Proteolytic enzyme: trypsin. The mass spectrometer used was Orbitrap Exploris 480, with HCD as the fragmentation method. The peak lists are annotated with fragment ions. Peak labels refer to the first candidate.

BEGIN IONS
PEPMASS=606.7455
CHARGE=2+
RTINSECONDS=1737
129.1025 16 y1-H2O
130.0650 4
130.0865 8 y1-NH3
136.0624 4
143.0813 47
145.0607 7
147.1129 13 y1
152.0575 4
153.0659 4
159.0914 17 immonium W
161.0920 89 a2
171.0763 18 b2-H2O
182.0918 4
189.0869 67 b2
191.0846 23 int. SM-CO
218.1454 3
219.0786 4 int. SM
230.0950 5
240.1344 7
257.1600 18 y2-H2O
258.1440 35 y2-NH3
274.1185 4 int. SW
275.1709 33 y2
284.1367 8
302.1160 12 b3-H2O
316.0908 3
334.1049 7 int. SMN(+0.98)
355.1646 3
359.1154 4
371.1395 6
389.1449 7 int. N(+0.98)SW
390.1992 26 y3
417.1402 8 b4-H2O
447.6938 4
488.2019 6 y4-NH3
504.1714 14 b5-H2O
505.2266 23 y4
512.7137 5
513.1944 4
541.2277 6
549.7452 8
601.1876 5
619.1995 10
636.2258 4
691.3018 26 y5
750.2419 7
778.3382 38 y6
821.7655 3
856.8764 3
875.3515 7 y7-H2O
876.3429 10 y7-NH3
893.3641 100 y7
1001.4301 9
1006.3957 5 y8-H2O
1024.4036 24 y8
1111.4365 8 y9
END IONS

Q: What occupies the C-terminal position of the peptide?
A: Residue: lysine (K).

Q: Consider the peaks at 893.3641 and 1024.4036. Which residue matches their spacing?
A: gap=131.0395; residue=methionine (M); residue mass=131.0405

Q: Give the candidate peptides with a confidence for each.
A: TSMN(+0.98)SWDDQK
Certainty: firm, 99%

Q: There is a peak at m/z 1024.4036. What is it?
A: The peak at m/z 1024.4036 is the ion y8, which here means the last 8 residues (MNSWDDQK), charge 1+.